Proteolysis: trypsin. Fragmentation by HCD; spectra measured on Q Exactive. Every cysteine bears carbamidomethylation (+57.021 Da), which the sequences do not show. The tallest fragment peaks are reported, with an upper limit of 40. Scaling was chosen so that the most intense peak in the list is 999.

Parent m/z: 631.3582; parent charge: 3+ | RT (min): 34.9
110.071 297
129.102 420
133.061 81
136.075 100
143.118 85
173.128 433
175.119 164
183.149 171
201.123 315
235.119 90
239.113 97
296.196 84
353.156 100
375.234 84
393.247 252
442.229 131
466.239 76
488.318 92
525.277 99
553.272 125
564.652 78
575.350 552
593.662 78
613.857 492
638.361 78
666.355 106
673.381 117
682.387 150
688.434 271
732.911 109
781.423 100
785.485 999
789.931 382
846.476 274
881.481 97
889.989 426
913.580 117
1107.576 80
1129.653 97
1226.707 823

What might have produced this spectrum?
{"LSINTHPSQ[Deamidated]KPLSITVR": 0.95}

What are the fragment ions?
m/z 110.07: imm(H)
m/z 173.13: a2
m/z 175.12: y1
m/z 201.12: b2
m/z 235.12: int. HP
m/z 239.11: int. TH
m/z 296.20: b3-H2O
m/z 353.16: int. NTH
m/z 375.23: y3
m/z 393.25: y7^2
m/z 442.23: int. PSQ[Deamidated]K
m/z 466.24: int. INTH
m/z 488.32: y4
m/z 564.65: y15^3
m/z 575.35: y5
m/z 593.66: y16^3
m/z 613.86: y11^2
m/z 638.36: a6
m/z 666.36: b6
m/z 673.38: y12-H2O^2
m/z 682.39: y12^2
m/z 688.43: y6
m/z 732.91: y13^2
m/z 781.42: y14-NH3^2
m/z 785.49: y7
m/z 789.93: y14^2
m/z 846.48: y15^2
m/z 881.48: y16-NH3^2
m/z 889.99: y16^2
m/z 913.58: y8
m/z 1107.58: b10
m/z 1129.65: y10
m/z 1226.71: y11